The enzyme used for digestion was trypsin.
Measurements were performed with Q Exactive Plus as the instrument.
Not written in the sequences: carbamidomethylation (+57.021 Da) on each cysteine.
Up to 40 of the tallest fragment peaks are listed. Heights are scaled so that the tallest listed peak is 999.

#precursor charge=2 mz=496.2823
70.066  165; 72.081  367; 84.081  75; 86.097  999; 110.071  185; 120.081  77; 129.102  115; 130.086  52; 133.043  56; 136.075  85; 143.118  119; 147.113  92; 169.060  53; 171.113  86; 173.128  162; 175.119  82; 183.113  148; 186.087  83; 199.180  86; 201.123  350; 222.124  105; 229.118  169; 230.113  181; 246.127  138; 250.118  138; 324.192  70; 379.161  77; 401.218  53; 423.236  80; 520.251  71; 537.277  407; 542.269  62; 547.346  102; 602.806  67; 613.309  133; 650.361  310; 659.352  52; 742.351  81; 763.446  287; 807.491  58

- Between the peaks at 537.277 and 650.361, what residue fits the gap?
  Taking the difference yields 113.084, in agreement with leucine or isoleucine (L/I), residue mass 113.084.

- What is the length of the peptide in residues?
  It has 8 residues.

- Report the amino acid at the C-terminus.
  The residue is arginine (R).

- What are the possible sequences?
  1. EVLLNTFR | 0.99

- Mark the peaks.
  {"immonium V": 72.081, "immonium L/I": 86.097, "immonium F": 120.081, "y1": 175.119, "a2": 201.123, "b2": 229.118, "b3-H2O": 324.192, "y3": 423.236, "y4-NH3": 520.251, "y4": 537.277, "y5": 650.361, "y6": 763.446}

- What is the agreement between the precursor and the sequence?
  The expected m/z is 496.2822, making the error +0.2 ppm.